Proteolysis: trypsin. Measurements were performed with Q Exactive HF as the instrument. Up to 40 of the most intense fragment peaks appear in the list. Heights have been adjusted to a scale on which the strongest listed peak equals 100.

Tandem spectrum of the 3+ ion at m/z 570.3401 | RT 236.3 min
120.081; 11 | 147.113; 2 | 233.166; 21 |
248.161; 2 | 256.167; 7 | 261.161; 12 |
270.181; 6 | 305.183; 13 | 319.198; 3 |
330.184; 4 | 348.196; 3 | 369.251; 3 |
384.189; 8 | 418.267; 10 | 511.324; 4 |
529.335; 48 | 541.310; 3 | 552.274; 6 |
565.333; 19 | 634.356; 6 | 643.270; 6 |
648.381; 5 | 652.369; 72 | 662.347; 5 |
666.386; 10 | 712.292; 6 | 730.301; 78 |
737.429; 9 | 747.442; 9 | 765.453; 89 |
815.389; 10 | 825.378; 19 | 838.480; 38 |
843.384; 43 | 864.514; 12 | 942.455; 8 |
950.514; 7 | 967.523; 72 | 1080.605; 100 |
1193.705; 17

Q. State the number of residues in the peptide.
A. 16 residues in total.

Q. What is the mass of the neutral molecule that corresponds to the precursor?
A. The m/z less the proton mass (1.00728), all multiplied by 3, is 1707.998 Da.

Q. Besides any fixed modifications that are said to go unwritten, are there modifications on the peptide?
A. No, nothing to report.

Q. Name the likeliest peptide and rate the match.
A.
* FLVGVILETAHPLTAK	99%

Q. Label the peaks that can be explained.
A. y10 (1080.605); y9 (967.523); y5 (529.335); y8 (838.480); a2 (233.166); b2 (261.161); imm. F (120.081); y7 (737.429); y5-H2O++ (256.167); internal-LVG (270.181); y6-H2O (648.381); y5-H2O (511.324); y3 (319.198); internal-LVGV (369.251); y1 (147.113)
Probably mixed in: SPAQSSGDLVLSFLGTK (3+, m/z 569.64): y2 (248.161); y3 (305.183); b4 (384.189); y4 (418.267); y5 (565.333); y6 (652.369); b8 (730.301); y7 (765.453); b9 (843.384); b10 (942.455)